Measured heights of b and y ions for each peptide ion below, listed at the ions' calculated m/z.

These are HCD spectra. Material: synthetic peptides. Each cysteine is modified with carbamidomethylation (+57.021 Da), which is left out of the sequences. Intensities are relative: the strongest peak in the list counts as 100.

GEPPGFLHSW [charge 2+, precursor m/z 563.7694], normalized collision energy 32
  187.071 <8> b2
  205.097 <16> y1
  284.124 <3> b3
  292.129 <24> y2
  422.211 <28> y7++
  429.188 <9> y3
  461.725 <21> b9++
  470.737 <100> y8++
  542.272 <5> y4
  689.341 <2> y5
  746.362 <8> y6
  843.415 <39> y7
  922.442 <3> b9
  940.468 <21> y8

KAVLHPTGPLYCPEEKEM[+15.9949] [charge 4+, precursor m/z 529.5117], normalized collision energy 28
  166.053 <24> y1
  200.139 <1> b2
  389.668 <45> y6++
  402.740 <6> b8++
  412.292 <2> b4
  423.191 <4> y3
  451.266 <8> b9++
  469.683 <9> y7++
  507.808 <100> b10++
  549.351 <6> b5
  552.233 <11> y4
  589.340 <61> b11++
  669.355 <10> b12++
  681.276 <8> y5
  747.451 <1> b7
  778.329 <78> y6
  804.473 <2> b8
  938.359 <2> y7
  1014.609 <9> b10
  1177.673 <1> b11

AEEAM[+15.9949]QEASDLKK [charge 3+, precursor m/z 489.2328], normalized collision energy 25
  147.113 <3> y1
  194.650 <1> y3++
  201.087 <38> b2
  275.208 <2> y2
  295.679 <1> y5++
  330.130 <4> b3
  331.198 <2> y6++
  388.292 <4> y3
  395.719 <1> y7++
  401.167 <2> b4
  459.748 <2> y8++
  503.319 <2> y4
  533.266 <12> y9++
  548.202 <2> b5
  568.784 <28> y10++
  590.351 <10> y5
  633.306 <100> y11++
  661.388 <16> y6
  676.261 <3> b6
  697.827 <23> y12++
  790.430 <6> y7
  805.303 <2> b7
  876.340 <1> b8
  918.489 <4> y8
  1065.525 <1> y9

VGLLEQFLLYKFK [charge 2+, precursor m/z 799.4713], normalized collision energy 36
  147.113 <37> y1
  157.097 <25> b2
  270.181 <100> b3
  294.181 <70> y2
  383.265 <12> b4
  422.276 <58> y3
  585.340 <74> y4
  698.424 <41> y5
  811.508 <31> y6
  958.576 <35> y7
  1086.635 <20> y8
  1215.677 <35> y9
  1328.761 <13> y10

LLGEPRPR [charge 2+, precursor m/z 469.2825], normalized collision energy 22
  175.119 <52> y1
  227.175 <26> b2
  263.166 <100> y4++
  272.172 <35> y2
  356.198 <19> y6++
  412.741 <30> y7++
  413.239 <45> b4
  525.326 <61> y4
  711.390 <37> y6

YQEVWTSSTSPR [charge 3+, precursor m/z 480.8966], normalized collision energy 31
  175.119 <41> y1
  272.172 <16> y2
  292.129 <62> b2
  359.204 <8> y3
  421.172 <62> b3
  460.251 <39> y4
  520.240 <33> b4
  547.283 <87> y5
  634.315 <100> y6
  706.320 <14> b5
  735.363 <34> y7
  807.367 <3> b6
  921.442 <4> y8

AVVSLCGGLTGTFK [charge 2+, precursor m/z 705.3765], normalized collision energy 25
  147.113 <2> y1
  171.113 <41> b2
  270.181 <21> b3
  294.181 <5> y2
  357.213 <13> b4
  395.229 <3> y3
  470.297 <6> b5
  470.731 <10> y9++
  527.273 <15> y10++
  553.298 <11> y5
  570.790 <10> y11++
  620.324 <42> y12++
  630.328 <5> b6
  666.382 <3> y6
  669.858 <2> y13++
  687.349 <3> b7
  723.404 <10> y7
  744.371 <1> b8
  780.425 <47> y8
  857.455 <1> b9
  940.456 <100> y9
  958.503 <1> b10
  1053.540 <30> y10
  1116.572 <1> b12
  1140.572 <79> y11
  1239.640 <26> y12

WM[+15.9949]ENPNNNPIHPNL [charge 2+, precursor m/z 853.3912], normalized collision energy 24
  246.145 <1> y2
  334.122 <46> b2
  343.198 <62> y3
  463.165 <21> b3
  480.257 <22> y4
  565.291 <8> y10++
  577.208 <43> b4
  593.341 <2> y5
  622.313 <3> y11++
  674.260 <3> b5
  682.296 <6> b11++
  686.834 <2> y12++
  690.393 <69> y6
  760.352 <9> y13++
  787.844 <9> b13++
  804.436 <20> y7
  902.346 <8> b7
  918.479 <7> y8
  1016.389 <21> b8
  1032.522 <6> y9
  1129.575 <100> y10
  1226.526 <8> b10
  1243.618 <23> y11
  1363.585 <36> b11
  1372.660 <50> y12
  1519.696 <2> y13